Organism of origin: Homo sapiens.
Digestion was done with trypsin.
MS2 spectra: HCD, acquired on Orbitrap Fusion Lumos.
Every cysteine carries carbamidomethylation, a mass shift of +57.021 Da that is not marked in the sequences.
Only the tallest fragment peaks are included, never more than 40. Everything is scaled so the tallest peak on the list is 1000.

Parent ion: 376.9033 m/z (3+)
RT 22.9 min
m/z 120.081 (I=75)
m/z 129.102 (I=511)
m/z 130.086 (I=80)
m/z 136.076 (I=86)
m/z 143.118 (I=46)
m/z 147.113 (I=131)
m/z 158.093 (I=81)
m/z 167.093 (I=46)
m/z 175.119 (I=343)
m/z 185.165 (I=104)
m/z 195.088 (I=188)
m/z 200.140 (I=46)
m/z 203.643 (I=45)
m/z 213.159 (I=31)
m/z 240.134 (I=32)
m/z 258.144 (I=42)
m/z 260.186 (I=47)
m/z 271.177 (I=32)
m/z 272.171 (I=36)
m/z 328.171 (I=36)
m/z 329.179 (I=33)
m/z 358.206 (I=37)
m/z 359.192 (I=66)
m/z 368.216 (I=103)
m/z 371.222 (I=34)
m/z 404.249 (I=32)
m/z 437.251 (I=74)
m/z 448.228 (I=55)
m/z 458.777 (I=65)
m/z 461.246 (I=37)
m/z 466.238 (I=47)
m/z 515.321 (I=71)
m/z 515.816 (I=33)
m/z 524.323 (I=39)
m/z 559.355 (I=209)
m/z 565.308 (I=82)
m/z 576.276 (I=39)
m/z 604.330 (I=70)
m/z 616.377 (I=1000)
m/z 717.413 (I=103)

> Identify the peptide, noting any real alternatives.
VLAKLAEKEK [99%]

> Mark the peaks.
y1-H2O = 129.10, y1-NH3 = 130.09, y1 = 147.11, a2 = 185.17, b2 = 213.16, y2-H2O = 258.14, y3 = 404.25, y8 2+ = 458.78, y9 2+ = 515.32, y5 = 604.33, y6 = 717.41

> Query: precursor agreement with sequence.
The error is -3.0 ppm, given a calculated m/z of 376.9044.

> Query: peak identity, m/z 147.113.
The peak at m/z 147.113 comes from y1, that is, the last residue (K), charge 1+.